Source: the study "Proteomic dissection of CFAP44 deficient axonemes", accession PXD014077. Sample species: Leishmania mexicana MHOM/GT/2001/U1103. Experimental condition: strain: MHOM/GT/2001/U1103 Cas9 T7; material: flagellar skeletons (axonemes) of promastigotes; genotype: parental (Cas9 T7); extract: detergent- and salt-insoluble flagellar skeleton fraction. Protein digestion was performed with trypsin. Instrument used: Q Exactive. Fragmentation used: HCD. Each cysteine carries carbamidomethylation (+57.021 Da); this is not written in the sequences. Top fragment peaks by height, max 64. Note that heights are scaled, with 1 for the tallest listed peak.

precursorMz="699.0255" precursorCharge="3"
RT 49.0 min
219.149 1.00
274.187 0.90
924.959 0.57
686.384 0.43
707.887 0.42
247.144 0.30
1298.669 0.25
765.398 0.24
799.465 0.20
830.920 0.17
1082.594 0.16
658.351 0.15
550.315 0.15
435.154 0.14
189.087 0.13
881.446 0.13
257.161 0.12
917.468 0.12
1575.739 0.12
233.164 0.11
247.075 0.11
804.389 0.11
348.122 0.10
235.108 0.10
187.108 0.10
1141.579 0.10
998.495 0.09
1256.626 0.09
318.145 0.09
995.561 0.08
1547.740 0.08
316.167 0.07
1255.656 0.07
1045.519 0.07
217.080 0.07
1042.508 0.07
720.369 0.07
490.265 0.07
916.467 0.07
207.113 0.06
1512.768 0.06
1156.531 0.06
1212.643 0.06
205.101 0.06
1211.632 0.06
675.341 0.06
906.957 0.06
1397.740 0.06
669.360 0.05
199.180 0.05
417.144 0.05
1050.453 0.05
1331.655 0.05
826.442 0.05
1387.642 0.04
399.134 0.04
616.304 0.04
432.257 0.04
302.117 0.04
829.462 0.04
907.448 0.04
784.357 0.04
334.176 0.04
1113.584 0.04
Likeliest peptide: VFSTMDVSESGRLPVSEVR - 99%
Modified residues: none | Chemical formula: C89H147N25O31S | Calculated monoisotopic mass: 2094.0416 Da | Precursor mass error: +6.3 ppm | Intensity explained: 77% | Cleavages seen: 12 of 18 | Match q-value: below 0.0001 | Protein: EF-hand domain-containing protein (LMXM_34_4060, E9B6T5) | Protein's organism: Leishmania mexicana | Neutral mass: 2094.055 Da
Assignments: 274.187 y2 +VR, 490.265 y4 +SE, 686.384 y6 +PV, 799.465 y7 +L, 550.315 y10^2 +SGR, 658.351 y12^2 +SE, 707.887 y13^2 +V, 765.398 y14^2 +D, 830.920 y15^2 +M, 881.446 y16^2 +T, 924.959 y17^2 +S, 998.495 y18^2 +F, 247.144 b2 +VF, 334.176 b3 +S, 257.161 y2-17, 669.360 y6-17, 995.561 y9-17, 1082.594 y10-17, 1211.632 y11-17, 1298.669 y12-17, 1397.740 y13-17, 1512.768 y14-17, 316.167 b3-18, 219.149 a2, 187.108 internal VS, 189.087 internal ST, 207.113 internal FS-28, 217.080 internal SE, 235.108 internal FS, 247.075 internal MD, 348.122 internal TMD, 435.154 internal STMD, 1212.643 y11-17+i